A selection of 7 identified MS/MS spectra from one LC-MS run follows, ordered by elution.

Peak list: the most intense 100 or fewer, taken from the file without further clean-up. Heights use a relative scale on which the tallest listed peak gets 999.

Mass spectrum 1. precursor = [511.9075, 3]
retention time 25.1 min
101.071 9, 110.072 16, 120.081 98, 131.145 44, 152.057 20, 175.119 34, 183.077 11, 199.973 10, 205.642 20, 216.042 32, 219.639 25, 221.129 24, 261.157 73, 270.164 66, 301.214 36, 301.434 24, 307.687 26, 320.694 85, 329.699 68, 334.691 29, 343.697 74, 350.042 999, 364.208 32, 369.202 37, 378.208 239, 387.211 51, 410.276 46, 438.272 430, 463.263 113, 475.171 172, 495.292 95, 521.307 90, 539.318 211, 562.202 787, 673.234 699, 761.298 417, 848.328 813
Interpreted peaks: 175.119 = y1, 475.171 = y3, 562.202 = y4, 761.298 = y6, 848.328 = y7, 438.272 = b2, 219.639 = b2²⁺, 539.318 = b3, 270.164 = b3²⁺, 343.697 = b4²⁺, 387.211 = b5²⁺, 673.234 = y5-NH3, 521.307 = b3-H2O, 261.157 = b3-H2O²⁺, 334.691 = b4-H2O²⁺, 378.208 = b5-H2O²⁺, 410.276 = a2, 101.071 = imm. Q, 110.072 = imm. H, 120.081 = imm. F, 216.042 = imm. Y(ph), 131.145 = reporter
Potential peptides:
* [+229.1629]-AHTFSAQSGY[+79.9663]R - very high
Mods: a TMT 6/10/11-plex tag on the N-terminus and phosphorylation on Y10
Theoretical neutral mass: 1532.6976 Da
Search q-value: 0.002
Stretches of unproven order: A1-H2, A6-Q7, G9-Y10

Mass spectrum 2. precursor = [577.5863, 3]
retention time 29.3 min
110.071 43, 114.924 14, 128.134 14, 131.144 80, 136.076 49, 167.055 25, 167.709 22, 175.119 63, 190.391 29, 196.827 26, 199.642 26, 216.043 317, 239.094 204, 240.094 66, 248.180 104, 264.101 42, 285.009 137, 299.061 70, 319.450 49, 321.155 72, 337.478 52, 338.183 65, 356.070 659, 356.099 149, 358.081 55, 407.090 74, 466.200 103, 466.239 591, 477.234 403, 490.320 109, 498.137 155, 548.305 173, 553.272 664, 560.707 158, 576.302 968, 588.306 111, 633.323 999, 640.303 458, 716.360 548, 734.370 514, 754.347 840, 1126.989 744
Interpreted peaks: 175.119 = y1, 338.183 = y2, 466.239 = y4, 553.272 = y5, 640.303 = y6, 754.347 = y7, 477.234 = b2, 633.323 = b4, 734.370 = b5, 321.155 = y2-NH3, 716.360 = b5-H2O, 548.305 = a3, 358.081 = int Y[+79.9663]N, 136.076 = imm. Y, 216.043 = imm. Y(ph), 128.134 = reporter, 131.144 = reporter
Potential peptides:
* [+229.1629]-C[+57.0215]SVGTY[+79.9663]NSSGAYR - high
Mods: a TMT 6/10/11-plex tag on the N-terminus, carbamidomethylation on C1 and phosphorylation on Y6
Theoretical neutral mass: 1729.7334 Da
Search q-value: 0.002
Stretches of unproven order: C1-S2, V3-G4, G10-A11

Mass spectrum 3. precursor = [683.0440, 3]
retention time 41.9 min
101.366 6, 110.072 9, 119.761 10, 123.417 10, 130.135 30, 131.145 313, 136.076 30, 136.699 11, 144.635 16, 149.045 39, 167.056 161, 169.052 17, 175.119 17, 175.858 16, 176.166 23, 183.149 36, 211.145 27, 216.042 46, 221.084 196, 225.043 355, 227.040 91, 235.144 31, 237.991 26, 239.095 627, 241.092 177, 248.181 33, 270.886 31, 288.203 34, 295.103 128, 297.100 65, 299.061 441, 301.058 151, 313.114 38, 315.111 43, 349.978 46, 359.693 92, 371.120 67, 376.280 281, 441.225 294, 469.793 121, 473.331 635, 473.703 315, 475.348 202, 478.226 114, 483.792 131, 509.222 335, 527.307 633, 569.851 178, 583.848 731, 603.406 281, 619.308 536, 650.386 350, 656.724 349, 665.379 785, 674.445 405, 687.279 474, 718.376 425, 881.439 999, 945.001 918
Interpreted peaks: 376.280 = y1, 619.308 = y2, 718.376 = y3, 359.693 = y3²⁺, 881.439 = y4, 441.225 = y4²⁺, 483.792 = b4²⁺, 527.307 = b5²⁺, 583.848 = b6²⁺, 665.379 = b7²⁺, 650.386 = precursor-H3PO4³⁺, 136.076 = imm. Y, 216.042 = imm. Y(ph), 130.135 = reporter, 131.145 = reporter
Potential peptides:
* [+229.1629]-K[+229.1629]ESYSIYVY[+79.9663]K[+229.1629] - very high
Mods: a TMT 6/10/11-plex tag on the N-terminus, a TMT 6/10/11-plex tag on K1, phosphorylation on Y9 and a TMT 6/10/11-plex tag on K10
Theoretical neutral mass: 2046.1047 Da
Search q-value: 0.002
Stretches of unproven order: K1-Y4

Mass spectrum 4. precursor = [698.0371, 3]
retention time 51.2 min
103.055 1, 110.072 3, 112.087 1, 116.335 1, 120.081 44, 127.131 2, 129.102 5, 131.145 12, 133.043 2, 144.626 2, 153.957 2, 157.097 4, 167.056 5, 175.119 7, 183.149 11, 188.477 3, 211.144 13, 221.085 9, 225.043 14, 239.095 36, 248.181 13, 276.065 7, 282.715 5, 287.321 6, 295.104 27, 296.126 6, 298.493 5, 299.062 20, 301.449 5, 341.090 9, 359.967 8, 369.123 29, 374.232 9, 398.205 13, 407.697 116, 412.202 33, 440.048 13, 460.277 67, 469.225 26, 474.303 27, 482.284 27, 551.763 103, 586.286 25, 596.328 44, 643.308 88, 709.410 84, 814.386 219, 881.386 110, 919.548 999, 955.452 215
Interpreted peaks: 175.119 = y1, 482.284 = y4, 596.328 = y5, 709.410 = y6, 919.548 = y8, 460.277 = y8²⁺, 586.286 = b2, 643.308 = b3, 955.452 = b6, 183.149 = int PI-CO, 211.144 = int PI, 110.072 = imm. H, 112.087 = imm. R-NH3, 120.081 = imm. F, 127.131 = reporter, 131.145 = reporter
Potential peptides:
* [+229.1629]-LY[+79.9663]GPTNFAPIINHVAR - high
Mods: a TMT 6/10/11-plex tag on the N-terminus and phosphorylation on Y2
Theoretical neutral mass: 2091.0870 Da
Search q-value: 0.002
Stretches of unproven order: L1-Y2, P4-N6, F7-A8, P9-I10, H13-A15

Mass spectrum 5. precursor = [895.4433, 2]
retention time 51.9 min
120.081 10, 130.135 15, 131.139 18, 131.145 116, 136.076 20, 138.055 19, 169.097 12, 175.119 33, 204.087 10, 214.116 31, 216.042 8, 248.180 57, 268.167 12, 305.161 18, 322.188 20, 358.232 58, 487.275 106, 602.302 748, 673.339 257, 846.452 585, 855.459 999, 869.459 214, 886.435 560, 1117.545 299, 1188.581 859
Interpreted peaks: 175.119 = y1, 322.188 = y2, 1117.545 = y9, 1188.581 = y10, 358.232 = b1, 487.275 = b2, 602.302 = b3, 673.339 = b4, 869.459 = b6, 305.161 = y2-NH3, 846.452 = precursor-H3PO4²⁺, 886.435 = precursor-H2O²⁺, 169.097 = int AP, 268.167 = int APV, 120.081 = imm. F, 136.076 = imm. Y, 216.042 = imm. Y(ph), 130.135 = reporter, 131.139 = reporter, 131.145 = reporter
Potential peptides:
* [+229.1629]-QEDAPVVY[+79.9663]LGSFR - very high
Mods: a TMT 6/10/11-plex tag on the N-terminus and phosphorylation on Y8
Theoretical neutral mass: 1788.8651 Da
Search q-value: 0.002
Stretches of unproven order: P5-V6, V7-S11

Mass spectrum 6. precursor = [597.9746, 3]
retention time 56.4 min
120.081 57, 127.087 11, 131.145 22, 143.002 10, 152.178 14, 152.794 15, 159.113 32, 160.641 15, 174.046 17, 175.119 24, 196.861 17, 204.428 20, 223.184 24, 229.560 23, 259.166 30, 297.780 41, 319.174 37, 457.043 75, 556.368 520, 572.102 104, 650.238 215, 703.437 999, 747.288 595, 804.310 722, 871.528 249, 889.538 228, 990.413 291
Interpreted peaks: 175.119 = y1, 650.238 = y4, 747.288 = y5, 804.310 = y6, 990.413 = y8, 556.368 = b3, 703.437 = b4, 889.538 = b6, 871.528 = b6-H2O, 120.081 = imm. F, 131.145 = reporter
Potential peptides:
* [+229.1629]-IVNFVSVGPTY[+79.9663]MR - very high
Mods: a TMT 6/10/11-plex tag on the N-terminus and phosphorylation on Y11
Theoretical neutral mass: 1790.8993 Da
Stretches of unproven order: I1-N3, T10-M12

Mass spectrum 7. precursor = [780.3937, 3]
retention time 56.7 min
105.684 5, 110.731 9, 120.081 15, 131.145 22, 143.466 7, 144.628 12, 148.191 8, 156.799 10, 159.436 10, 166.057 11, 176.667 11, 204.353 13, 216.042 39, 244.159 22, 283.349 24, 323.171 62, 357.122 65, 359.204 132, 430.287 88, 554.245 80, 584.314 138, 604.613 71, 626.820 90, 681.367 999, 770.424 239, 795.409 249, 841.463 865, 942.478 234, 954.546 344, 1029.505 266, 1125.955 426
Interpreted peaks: 359.204 = y3, 584.314 = y5, 681.367 = y6, 795.409 = y7, 942.478 = y8, 1029.505 = y9, 430.287 = b2, 770.424 = b6, 841.463 = b7, 954.546 = b8, 323.171 = int PPQ, 357.122 = int LY[+79.9663], 120.081 = imm. F, 216.042 = imm. Y(ph), 131.145 = reporter
Potential peptides:
* [+229.1629]-SLPAGDALY[+79.9663]LSFNPPQPSR - very high
Mods: a TMT 6/10/11-plex tag on the N-terminus and phosphorylation on Y9
Theoretical neutral mass: 2338.1562 Da
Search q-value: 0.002
Stretches of unproven order: S1-L2, P3-D6, Y9-L10, P15-Q16, P17-R19

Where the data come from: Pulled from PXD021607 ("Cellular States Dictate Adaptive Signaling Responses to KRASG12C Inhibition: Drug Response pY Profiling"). organism=Homo sapiens. Cells lysed in denaturing buffer, reduced/alkylated, trypsin digested, desalted; anti-phosphotyrosine (pY-1000) immunoprecipitation, TMT labelling, IMAC enrichment; nanoLC-MS/MS on Q Exactive HF-X with TMT quantification. Recorded for this sample: material: KRAS G12C lung cancer cell lines; genotype: KRAS G12C; extract: phosphotyrosine peptide enrichment (anti-pY-1000 and IMAC). Digestion: trypsin.